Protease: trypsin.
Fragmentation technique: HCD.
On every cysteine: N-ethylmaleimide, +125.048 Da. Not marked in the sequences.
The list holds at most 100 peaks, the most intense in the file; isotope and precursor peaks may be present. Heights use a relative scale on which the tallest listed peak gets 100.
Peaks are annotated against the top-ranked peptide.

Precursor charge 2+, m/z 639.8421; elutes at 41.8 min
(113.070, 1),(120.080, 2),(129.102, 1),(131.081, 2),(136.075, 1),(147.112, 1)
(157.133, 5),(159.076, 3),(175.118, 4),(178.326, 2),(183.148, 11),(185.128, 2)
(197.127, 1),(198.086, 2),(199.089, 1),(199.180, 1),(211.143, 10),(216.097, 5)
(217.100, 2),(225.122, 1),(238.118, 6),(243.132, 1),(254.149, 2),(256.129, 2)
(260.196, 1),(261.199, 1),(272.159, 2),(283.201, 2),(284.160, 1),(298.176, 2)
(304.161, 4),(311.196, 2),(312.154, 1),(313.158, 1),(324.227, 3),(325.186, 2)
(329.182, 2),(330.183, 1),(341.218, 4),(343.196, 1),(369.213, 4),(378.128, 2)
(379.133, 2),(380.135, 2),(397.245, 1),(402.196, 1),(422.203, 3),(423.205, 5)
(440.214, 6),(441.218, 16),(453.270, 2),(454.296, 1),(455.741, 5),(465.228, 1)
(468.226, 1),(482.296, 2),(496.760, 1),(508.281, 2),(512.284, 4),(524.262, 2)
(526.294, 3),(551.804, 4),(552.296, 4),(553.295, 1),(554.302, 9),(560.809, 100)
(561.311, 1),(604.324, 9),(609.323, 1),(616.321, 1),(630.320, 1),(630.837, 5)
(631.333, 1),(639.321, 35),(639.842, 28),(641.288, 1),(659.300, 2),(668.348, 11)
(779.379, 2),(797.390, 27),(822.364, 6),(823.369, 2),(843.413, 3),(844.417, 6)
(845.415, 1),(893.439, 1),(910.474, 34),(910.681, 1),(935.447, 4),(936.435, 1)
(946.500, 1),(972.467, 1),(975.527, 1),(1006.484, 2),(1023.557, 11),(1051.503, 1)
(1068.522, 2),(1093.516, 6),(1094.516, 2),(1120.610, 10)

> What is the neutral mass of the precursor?
1277.670 Da, found by subtracting 1.00728 from the m/z and multiplying the difference by 2.

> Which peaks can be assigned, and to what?
y1 at 175.118, y2 at 304.161, y3 at 441.218, y4 at 554.302, y5 at 668.348, y6 at 797.390, y7 at 910.474, y7++ at 455.741, y8 at 1023.557, y8++ at 512.284, y9 at 1120.610, y9++ at 560.809, y10++ at 604.324, b2 at 159.076, b3 at 256.129, b4 at 369.213, b5 at 482.296, b9 at 975.527, y3-H2O at 423.205, y6-H2O at 779.379, y7-NH3 at 893.439, y9-H2O++ at 551.804, y9-NH3++ at 552.296, b3-H2O at 238.118, a2 at 131.081, a4 at 341.218, p-H2O++ at 630.837, p++ at 639.842, PL-CO internal at 183.148, PL internal at 211.143, LE-H2O internal at 225.122, LE internal at 243.132, SPL internal at 298.176, PLL internal at 324.227, PLLE internal at 453.270, y9++ M+1 at 561.311, p-H2O++ M+1 at 631.333

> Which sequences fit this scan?
ASPLLENLHER, probability 99%

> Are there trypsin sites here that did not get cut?
No site was missed.

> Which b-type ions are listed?
b2, b3, b4, b5 and b9.

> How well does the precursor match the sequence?
Theoretical m/z 639.8437; mass error -2.5 ppm.

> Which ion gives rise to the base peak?
At m/z 560.809 the ion is y9++, which denotes the last 9 residues (PLLENLHER), charge 2+.